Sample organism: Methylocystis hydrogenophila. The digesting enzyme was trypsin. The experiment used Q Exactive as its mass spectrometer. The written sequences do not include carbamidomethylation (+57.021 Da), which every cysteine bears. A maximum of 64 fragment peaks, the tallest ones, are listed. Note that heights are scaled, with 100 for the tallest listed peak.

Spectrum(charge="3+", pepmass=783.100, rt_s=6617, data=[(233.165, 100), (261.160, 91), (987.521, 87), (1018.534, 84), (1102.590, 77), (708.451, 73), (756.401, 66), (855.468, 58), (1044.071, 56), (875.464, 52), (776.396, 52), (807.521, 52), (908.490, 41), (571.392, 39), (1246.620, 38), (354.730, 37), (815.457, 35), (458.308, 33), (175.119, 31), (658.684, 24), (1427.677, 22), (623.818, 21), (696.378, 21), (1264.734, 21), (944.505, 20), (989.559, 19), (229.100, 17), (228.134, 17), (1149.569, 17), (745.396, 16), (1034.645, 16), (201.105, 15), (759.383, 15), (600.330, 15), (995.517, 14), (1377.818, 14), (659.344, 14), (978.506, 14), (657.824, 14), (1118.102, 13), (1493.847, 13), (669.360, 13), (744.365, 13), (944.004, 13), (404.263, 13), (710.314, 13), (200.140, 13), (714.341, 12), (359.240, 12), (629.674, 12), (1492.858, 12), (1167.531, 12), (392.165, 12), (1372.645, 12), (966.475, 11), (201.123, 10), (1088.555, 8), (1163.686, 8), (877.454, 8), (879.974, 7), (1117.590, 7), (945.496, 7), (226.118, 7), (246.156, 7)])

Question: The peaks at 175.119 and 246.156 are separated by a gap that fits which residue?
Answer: They sit 71.037 apart, and that matches alanine (A) (residue mass 71.037).

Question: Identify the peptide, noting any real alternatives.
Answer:
1. IFISAGEHDLTENIVHLVLAR [secure]

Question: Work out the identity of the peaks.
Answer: 175.12 is y1; 200.14 is NI-CO internal; 201.12 is IS internal; 228.13 is NI internal; 233.17 is a2; 246.16 is y2; 261.16 is b2; 354.73 is y6++; 359.24 is y3; 404.26 is y7++; 458.31 is y4; 571.39 is y5; 658.68 is y18+++; 696.38 is y19+++; 708.45 is y6; 714.34 is b13++; 745.40 is y20+++; 807.52 is y7; 815.46 is y14++; 879.97 is y15++; 908.49 is y16++; 944.00 is y17++; 944.51 is y17++ isotope; 945.50 is b17++; 978.51 is y18-H2O++; 987.52 is y18++; 1034.65 is y9; 1044.07 is y19++; 1117.59 is y20++; 1118.10 is y20++ isotope; 1163.69 is y10; 1264.73 is y11; 1377.82 is y12; 1427.68 is b13; 1492.86 is y13